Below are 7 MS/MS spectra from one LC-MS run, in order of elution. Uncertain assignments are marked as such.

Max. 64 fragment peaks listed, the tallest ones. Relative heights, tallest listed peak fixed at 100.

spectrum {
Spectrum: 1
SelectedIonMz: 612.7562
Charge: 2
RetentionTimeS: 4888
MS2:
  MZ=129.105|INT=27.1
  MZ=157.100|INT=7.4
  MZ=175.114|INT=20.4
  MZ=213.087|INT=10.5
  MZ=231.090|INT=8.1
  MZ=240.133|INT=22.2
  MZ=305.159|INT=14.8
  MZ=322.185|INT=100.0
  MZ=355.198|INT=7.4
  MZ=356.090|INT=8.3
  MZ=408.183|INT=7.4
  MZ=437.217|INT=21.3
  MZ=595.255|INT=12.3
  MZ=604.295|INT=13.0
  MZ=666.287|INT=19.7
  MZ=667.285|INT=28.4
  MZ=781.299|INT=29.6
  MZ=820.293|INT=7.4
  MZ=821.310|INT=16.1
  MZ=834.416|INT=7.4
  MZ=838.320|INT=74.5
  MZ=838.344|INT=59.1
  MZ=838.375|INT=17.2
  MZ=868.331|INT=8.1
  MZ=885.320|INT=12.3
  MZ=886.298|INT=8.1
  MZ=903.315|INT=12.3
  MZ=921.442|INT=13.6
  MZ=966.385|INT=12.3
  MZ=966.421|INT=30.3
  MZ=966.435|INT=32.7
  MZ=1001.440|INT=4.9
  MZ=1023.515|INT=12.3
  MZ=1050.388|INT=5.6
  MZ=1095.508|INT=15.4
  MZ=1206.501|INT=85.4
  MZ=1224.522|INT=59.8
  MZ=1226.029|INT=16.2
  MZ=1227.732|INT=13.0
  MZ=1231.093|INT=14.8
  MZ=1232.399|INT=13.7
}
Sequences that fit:
* EEKGDNDN(+0.98)FR (very strong, 99%)
Precursor error: -6.2 ppm
Annotated peaks:
305.159	y2-NH3
322.185	y2
437.217	y3
666.287	y5
781.299	y6
821.310	y7-NH3
838.344	y7
885.320	b8-H2O
886.298	b8-NH3
903.315	b8
966.421	y8
1050.388	b9

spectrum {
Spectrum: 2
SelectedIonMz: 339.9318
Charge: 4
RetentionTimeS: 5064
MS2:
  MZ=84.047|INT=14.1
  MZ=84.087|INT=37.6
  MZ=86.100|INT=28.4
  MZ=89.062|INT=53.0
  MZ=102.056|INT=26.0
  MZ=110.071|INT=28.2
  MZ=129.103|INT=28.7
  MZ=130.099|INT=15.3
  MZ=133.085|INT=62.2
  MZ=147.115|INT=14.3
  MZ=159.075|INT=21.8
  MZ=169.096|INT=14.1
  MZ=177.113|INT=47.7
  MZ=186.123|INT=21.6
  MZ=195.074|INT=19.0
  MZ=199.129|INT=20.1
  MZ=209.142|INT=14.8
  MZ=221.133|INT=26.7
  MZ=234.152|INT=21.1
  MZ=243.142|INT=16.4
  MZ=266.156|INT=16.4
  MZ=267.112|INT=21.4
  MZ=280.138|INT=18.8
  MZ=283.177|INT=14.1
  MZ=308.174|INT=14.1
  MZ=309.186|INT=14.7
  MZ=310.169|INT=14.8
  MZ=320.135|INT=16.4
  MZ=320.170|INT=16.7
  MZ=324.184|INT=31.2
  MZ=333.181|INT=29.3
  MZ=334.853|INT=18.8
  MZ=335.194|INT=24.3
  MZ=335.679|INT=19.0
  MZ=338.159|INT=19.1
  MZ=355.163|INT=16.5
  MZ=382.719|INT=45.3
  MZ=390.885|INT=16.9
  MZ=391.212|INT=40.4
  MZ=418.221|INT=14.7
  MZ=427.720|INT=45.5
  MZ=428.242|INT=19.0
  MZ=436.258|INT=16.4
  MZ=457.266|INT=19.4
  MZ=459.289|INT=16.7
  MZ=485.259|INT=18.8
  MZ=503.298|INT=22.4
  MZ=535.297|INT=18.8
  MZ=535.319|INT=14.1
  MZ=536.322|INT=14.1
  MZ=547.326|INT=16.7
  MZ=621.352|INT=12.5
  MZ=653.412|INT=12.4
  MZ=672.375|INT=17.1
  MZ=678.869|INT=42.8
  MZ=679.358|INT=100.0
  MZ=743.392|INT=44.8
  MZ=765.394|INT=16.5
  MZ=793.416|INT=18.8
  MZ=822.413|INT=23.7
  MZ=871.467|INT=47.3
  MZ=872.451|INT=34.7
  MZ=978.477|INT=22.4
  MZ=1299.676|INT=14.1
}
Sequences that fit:
* (+57.02)-GEKLEAHVTTSK (weak, 50%)
* GEK(+57.02)LEAHVTTSK (very weak, 10%)
* GE(+57.02)KLEAHVTTSK (very weak, 10%)
Too few site-determining ions to place the modification firmly.
Annotated peaks under the best match:
86.100	imm L/I
102.056	imm E
110.071	imm H
129.103	y1-H2O
147.115	y1
243.142	b4^2
335.194	y3
335.679	p-NH3^4
355.163	b3-NH3
418.221	y4-H2O
427.720	y8-H2O^2
535.319	y5
672.375	y6
678.869	p^2
743.392	y7
822.413	b7
872.451	y8

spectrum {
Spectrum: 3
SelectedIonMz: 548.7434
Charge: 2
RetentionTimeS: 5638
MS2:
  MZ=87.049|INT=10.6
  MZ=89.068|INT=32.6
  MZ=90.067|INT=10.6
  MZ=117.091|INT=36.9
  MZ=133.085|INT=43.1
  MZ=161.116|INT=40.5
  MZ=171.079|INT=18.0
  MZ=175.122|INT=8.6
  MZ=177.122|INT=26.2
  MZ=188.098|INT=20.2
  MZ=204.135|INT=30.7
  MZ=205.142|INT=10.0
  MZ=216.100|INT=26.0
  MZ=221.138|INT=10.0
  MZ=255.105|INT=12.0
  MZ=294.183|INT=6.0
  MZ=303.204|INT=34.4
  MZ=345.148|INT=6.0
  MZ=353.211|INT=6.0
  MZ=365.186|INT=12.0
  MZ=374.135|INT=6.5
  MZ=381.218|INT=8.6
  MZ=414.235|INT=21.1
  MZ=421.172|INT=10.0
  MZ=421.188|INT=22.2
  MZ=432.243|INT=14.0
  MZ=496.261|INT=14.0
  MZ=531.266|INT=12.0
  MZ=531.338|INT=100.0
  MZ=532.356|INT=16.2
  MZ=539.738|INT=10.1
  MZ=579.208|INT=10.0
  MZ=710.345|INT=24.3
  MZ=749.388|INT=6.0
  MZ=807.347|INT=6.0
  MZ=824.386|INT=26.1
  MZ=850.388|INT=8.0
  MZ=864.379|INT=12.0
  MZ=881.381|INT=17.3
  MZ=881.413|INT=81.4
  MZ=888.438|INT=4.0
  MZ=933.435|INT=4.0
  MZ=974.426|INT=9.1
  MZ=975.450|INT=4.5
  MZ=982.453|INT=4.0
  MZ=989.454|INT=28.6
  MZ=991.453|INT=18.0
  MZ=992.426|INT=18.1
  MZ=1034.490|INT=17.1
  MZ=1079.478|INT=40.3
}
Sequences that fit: unknown

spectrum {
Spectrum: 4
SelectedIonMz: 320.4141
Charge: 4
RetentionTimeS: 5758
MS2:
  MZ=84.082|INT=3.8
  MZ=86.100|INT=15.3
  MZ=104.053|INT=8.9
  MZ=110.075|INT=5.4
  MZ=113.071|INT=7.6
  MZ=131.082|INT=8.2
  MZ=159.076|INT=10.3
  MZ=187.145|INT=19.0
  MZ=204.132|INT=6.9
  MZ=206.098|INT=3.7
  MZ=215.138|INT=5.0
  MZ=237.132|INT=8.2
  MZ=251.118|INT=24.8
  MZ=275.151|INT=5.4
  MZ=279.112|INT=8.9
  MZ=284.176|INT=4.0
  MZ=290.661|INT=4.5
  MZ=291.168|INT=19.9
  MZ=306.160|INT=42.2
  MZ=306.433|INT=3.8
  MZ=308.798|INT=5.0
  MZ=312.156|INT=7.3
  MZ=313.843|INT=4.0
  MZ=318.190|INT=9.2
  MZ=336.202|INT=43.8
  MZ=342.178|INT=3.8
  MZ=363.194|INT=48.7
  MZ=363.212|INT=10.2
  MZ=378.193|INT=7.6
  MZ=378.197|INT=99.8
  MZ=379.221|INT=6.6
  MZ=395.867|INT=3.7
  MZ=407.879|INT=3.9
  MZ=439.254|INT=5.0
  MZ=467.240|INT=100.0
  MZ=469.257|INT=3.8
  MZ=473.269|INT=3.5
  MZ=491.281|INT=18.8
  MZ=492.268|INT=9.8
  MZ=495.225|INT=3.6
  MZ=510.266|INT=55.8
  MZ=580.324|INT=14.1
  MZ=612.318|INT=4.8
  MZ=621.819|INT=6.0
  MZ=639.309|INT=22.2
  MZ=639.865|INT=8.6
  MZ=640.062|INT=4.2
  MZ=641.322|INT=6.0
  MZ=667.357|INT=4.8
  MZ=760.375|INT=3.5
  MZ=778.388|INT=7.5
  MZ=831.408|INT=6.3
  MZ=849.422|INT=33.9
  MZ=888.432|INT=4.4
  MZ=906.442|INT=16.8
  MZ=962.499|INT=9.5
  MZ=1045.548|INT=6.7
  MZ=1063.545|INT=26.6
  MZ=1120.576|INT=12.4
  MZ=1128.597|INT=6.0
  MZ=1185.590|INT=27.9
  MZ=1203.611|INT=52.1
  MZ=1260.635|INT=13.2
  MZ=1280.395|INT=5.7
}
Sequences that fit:
* GTTIAH(+57.02)DIEHK (very weak, 15%)
* (+57.02)-GTTIAHDIEHK (very weak, 10%)
Too few site-determining ions to place the modification firmly.
Annotated peaks under the best match:
84.082	imm K-NH3
131.082	a2
159.076	b2
284.176	y2
306.160	y10^4
312.156	y5-H2O^2
407.879	y10^3
510.266	y8^2
641.322	y5
888.432	y7-H2O
906.442	y7
1120.576	y9
1203.611	y10-H2O

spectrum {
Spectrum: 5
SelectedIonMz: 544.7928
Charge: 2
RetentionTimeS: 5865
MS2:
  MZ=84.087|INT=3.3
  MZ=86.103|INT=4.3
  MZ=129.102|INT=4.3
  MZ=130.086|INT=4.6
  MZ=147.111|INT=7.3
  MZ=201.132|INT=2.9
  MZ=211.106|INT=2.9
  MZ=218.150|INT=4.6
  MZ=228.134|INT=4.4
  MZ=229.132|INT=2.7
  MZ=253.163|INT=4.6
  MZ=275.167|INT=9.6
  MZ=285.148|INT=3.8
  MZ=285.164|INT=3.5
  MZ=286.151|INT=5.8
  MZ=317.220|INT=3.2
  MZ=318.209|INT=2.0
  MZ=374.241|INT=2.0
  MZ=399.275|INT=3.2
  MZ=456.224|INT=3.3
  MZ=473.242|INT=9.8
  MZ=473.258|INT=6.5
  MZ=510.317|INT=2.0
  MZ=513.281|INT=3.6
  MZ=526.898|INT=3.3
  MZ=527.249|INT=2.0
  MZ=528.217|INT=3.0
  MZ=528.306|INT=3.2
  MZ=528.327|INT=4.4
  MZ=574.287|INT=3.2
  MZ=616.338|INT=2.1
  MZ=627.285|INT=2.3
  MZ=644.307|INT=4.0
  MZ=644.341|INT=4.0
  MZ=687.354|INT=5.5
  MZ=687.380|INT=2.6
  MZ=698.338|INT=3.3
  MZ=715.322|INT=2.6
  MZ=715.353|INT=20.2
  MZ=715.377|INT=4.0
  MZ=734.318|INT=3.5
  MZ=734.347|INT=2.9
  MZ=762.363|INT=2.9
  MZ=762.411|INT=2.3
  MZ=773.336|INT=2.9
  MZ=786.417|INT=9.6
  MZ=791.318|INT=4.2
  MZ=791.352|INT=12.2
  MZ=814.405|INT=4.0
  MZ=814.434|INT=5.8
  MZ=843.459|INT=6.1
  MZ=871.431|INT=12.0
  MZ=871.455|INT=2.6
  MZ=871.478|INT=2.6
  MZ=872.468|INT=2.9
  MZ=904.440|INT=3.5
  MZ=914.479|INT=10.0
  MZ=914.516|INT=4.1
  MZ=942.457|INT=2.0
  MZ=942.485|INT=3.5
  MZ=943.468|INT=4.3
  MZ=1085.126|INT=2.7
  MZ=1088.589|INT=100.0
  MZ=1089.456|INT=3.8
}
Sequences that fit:
* (+57.02)-IREGMAVGAK (weak, 40%)
* IRE(+57.02)GMAVGAK (very weak, 25%)
Too few site-determining ions to place the modification firmly.
Annotated peaks under the best match:
129.102	y1-H2O
130.086	y1-NH3
147.111	y1
218.150	y2
275.167	y3
374.241	y4
513.281	b4
627.285	b5-NH3
644.307	b5
698.338	b6-NH3
715.353	b6
814.434	b7
871.455	b8
942.485	b9
1088.589	p

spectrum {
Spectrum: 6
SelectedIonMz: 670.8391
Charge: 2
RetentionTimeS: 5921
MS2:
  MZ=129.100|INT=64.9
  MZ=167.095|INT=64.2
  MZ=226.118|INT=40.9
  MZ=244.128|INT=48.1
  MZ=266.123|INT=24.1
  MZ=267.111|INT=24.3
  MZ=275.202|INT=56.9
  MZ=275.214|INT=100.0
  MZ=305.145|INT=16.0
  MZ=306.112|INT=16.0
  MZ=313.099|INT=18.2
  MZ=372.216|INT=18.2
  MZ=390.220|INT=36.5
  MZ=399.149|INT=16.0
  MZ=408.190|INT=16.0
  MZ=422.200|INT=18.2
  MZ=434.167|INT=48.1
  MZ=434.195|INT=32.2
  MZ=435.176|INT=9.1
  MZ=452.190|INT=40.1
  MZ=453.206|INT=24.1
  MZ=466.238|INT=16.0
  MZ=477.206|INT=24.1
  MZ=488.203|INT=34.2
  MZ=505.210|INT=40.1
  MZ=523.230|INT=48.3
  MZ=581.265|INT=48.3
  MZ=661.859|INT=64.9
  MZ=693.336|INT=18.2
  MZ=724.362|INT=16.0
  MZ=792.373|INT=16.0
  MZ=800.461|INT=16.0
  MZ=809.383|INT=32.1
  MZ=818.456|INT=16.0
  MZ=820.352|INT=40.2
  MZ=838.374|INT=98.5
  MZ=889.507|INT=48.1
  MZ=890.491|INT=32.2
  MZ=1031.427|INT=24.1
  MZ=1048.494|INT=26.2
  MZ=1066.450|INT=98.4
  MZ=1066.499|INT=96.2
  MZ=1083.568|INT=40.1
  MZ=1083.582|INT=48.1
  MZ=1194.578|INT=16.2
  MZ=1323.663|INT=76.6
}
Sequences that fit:
* EQH(+57.02)ASLDLDKK (moderate, 75%)
Annotated peaks:
452.190	b3
505.210	b4-H2O
523.230	b4
800.461	y7-H2O
818.456	y7
820.352	b7-H2O
838.374	b7
889.507	y8
1066.499	b9
1083.582	y9
1194.578	b10

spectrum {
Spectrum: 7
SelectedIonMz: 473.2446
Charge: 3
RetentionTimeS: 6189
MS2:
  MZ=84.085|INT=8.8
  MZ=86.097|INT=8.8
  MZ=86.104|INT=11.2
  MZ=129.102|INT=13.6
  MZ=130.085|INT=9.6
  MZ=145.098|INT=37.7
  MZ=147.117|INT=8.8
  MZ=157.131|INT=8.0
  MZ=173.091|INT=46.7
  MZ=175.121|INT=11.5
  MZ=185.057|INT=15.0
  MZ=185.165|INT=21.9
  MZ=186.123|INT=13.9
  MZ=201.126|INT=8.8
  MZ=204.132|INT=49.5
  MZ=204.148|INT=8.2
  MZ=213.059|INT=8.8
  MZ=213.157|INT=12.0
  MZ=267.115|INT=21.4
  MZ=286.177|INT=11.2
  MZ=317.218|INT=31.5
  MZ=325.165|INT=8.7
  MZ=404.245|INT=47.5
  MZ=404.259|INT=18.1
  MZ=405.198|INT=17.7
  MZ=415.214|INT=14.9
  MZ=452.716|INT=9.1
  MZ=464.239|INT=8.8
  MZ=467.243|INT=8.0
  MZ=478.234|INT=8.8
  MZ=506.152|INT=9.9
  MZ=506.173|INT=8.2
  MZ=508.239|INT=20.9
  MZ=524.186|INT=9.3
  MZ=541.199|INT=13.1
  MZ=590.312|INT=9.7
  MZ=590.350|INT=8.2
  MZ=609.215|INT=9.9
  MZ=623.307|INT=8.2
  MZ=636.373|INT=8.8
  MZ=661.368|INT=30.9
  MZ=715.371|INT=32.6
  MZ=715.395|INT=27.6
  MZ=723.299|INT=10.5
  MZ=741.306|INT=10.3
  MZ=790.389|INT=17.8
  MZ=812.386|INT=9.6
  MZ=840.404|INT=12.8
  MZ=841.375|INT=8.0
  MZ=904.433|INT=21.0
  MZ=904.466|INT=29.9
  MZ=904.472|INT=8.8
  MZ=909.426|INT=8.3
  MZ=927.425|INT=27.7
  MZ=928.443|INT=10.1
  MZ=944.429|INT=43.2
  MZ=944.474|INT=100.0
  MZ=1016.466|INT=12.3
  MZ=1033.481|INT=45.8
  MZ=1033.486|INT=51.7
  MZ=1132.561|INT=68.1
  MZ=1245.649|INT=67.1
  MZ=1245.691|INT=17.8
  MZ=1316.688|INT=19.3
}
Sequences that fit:
* TALVENEAK(+57.02)TER (weak, 40%)
* TALVENEAKTE(+57.02)R (very weak, 30%)
Too few site-determining ions to place the modification firmly.
Annotated peaks under the best match:
86.097	imm L/I
145.098	a2
173.091	b2
175.121	y1
286.177	b3
467.243	p-H2O^3
508.239	y8-H2O^2
661.368	y5
904.433	y7
1016.466	y8-NH3
1033.486	y8
1132.561	y9
1245.649	y10
1316.688	y11

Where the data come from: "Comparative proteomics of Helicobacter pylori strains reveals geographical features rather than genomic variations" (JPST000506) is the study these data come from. Proteins were digested with trypsin.